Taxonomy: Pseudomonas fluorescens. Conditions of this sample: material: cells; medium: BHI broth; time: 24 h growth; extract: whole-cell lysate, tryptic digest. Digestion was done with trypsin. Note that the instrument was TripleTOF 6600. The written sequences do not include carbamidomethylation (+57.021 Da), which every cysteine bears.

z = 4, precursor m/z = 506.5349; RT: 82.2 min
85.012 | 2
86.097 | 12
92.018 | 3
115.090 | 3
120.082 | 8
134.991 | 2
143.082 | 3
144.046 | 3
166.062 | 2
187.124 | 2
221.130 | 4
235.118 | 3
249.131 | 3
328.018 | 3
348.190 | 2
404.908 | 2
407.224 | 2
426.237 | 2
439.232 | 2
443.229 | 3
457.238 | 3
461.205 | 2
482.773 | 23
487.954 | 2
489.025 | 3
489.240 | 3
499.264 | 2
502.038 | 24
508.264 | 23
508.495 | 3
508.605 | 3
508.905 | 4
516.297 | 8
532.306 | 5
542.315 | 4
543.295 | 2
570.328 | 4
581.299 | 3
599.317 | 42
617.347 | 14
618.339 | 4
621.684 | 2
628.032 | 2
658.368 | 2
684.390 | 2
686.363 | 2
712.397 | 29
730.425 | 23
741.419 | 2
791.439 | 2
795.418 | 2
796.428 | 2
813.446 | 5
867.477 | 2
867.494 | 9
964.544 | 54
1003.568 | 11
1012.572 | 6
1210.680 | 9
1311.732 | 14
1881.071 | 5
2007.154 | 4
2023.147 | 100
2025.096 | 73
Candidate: AAGKDVGLTFVPHLTPMIR
Assignment confidence: confident
Monoisotopic mass: 2022.1085 Da | Bonds covered: 12 of 18 | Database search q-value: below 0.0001 | Organism: Pseudomonas fluorescens | Measured neutral mass: 2022.110 Da | Order not fixed by the main ion series: G3-D5, P16-R19
Ions assigned: {"Imm-L/I": 86.097, "Imm-F": 120.082, "b2": 143.082, "internal PH": 235.118, "b8-NH3 2+": 348.190, "b9 2+": 407.224, "b5": 443.229, "y8 2+": 482.773, "y4-NH3": 499.264, "precursor-H2O 4+": 502.038, "y4": 516.297, "y9 2+": 532.306, "b7-H2O": 581.299, "b7": 599.317, "y5": 617.347, "b8": 712.397, "y6": 730.425, "y13 2+": 741.419, "b9-NH3": 796.428, "b9": 813.446, "y7": 867.494, "y8": 964.544, "y10": 1210.680, "y11": 1311.732, "y17": 1881.071}